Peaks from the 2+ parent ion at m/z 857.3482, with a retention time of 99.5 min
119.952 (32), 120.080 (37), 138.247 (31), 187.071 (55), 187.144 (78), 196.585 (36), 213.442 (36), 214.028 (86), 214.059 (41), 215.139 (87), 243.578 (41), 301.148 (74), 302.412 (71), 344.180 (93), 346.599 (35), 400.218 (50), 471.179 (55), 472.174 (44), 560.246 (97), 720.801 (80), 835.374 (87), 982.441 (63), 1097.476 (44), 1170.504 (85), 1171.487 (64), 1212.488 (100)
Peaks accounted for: 120.080 -> imm. F | 187.071 -> b2 | 301.148 -> y3 | 400.218 -> y4 | 560.246 -> y5 | 720.801 -> y12++ | 835.374 -> y7 | 982.441 -> y8 | 1097.476 -> y9 | 1212.488 -> y10
Likeliest peptide: ADSPMDDFFQC(+57.02)VN(-17.03)GK [75%]

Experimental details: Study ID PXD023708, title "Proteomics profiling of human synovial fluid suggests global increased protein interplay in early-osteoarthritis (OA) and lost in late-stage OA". Sampled organism(s): Homo sapiens. Recorded for this sample: material: synovial fluid; clinical group: knee osteoarthritis. Proteins were proteolysed with trypsin. The mass spectrometer used was Q Exactive HF-X, with HCD as the fragmentation method.